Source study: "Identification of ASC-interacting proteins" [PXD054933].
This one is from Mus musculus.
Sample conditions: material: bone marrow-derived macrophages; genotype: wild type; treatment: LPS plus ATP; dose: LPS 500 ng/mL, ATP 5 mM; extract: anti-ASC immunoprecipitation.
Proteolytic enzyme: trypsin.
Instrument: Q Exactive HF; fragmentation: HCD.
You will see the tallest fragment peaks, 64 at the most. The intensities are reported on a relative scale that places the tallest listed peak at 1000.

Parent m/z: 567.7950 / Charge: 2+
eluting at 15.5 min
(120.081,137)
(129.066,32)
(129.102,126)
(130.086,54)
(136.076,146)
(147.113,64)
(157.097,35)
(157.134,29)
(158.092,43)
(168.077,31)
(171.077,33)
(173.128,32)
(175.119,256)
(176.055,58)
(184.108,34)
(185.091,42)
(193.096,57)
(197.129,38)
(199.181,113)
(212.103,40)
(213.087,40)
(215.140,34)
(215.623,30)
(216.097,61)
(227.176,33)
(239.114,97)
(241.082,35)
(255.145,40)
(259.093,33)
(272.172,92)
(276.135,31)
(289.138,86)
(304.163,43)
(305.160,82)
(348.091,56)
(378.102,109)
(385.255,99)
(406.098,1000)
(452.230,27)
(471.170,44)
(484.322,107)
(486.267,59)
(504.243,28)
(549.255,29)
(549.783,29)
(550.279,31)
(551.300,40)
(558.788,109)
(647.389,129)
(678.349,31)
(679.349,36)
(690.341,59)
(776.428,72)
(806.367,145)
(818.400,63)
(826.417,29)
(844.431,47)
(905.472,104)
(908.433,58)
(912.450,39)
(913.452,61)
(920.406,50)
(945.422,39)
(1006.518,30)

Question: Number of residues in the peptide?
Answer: It contains 9 residues.

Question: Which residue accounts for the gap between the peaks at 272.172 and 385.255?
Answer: With a residue mass of 113.084, leucine or isoleucine (L/I) matches the gap of 113.083.

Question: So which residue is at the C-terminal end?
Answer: R, arginine.

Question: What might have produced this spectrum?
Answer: QTEEYVLPR
Match confidence: 99%

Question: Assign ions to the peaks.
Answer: 136.076 Y immonium, 158.092 y1-NH3, 175.119 y1, 212.103 b2-H2O, 213.087 b2-NH3, 255.145 y2-NH3, 272.172 y2, 385.255 y3, 471.170 b4-NH3, 484.322 y4, 558.788 precursor-H2O^2+, 647.389 y5, 776.428 y6, 905.472 y7, 1006.518 y8

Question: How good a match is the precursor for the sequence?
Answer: By calculation the m/z is 567.7931, which means an error of +3.3 ppm.

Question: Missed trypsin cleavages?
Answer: No.

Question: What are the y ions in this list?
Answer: y1, y2, y3, y4, y5, y6, y7 and y8.